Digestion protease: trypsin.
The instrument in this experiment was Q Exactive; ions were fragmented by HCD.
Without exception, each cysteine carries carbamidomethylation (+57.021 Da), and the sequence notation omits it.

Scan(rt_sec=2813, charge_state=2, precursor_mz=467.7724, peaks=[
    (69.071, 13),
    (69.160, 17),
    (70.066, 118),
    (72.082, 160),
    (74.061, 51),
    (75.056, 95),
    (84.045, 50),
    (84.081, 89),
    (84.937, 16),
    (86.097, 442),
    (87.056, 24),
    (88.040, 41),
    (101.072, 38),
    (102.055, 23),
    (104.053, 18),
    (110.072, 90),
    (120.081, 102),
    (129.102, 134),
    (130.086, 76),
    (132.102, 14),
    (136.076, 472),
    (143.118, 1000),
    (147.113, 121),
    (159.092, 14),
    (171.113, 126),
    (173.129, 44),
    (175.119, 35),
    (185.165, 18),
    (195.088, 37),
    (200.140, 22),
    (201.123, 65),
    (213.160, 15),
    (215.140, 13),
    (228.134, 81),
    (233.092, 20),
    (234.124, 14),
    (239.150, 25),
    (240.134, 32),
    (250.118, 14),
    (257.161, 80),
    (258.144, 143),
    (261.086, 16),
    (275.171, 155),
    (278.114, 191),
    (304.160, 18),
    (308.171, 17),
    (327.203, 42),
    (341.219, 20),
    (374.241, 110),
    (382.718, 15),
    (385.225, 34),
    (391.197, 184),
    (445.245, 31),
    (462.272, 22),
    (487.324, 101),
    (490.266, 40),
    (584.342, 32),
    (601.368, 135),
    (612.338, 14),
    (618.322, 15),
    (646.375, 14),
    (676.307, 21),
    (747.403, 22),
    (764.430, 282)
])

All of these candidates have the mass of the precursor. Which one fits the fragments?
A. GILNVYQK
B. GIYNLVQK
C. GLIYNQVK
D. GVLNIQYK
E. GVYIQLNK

It is B, GIYNLVQK. Matched b and y fragment ions: 5 for A, 8 for B, 5 for C, 1 for D and 2 for E.

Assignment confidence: 0.99
What each peak is:
143.118,a2
136.076,immonium Y
86.097,immonium L/I
764.430,y6
278.114,YN internal
391.197,IYN internal
72.082,immonium V
275.171,y2
258.144,y2-NH3
601.368,y5
129.102,y1-H2O
171.113,b2
147.113,y1
374.241,y3
487.324,y4
84.081,immonium K-NH3
228.134,NL internal
257.161,y2-H2O
130.086,y1-NH3
84.045,immonium Q-NH3
327.203,NLV internal
490.266,YNLV internal
101.072,immonium Q
584.342,y5-NH3
87.056,immonium N
200.140,NL-CO internal
747.403,y6-NH3
341.219,LVQ internal
185.165,LV-CO internal
213.160,LV internal
382.718,y6^2
250.118,YN-CO internal